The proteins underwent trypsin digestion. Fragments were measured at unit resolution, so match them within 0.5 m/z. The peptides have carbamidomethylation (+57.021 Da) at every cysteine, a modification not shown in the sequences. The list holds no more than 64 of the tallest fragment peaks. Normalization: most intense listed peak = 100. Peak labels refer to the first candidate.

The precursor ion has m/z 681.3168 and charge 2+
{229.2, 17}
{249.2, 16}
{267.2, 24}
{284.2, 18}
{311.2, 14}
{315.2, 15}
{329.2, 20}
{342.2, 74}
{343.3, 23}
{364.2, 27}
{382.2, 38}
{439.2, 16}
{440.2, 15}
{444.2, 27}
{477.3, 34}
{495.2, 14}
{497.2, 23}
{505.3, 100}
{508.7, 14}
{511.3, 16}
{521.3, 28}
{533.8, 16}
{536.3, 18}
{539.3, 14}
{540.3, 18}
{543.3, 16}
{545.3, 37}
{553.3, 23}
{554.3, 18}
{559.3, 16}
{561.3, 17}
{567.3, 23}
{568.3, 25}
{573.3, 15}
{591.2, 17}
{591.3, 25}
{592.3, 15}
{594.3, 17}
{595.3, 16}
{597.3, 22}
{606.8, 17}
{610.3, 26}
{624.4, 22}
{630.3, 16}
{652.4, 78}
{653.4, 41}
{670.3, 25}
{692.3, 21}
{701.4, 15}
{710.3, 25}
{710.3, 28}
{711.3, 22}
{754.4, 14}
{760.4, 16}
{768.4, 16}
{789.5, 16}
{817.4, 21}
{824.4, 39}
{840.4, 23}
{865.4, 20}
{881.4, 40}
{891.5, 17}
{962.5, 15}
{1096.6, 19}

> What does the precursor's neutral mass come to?
1360.619 Da, calculated as (m/z − 1.00728) × 2.

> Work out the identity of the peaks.
267.2: y2
382.2: y3
710.3: y7
342.2: b3
505.3: b4
652.4: b5
824.4: b7
881.4: b8
249.2: y2-H2O
364.2: y3-H2O
962.5: b9-H2O
477.3: a4
624.4: a5

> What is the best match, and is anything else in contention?
IVEYFGDGVDTF (confident, 99%)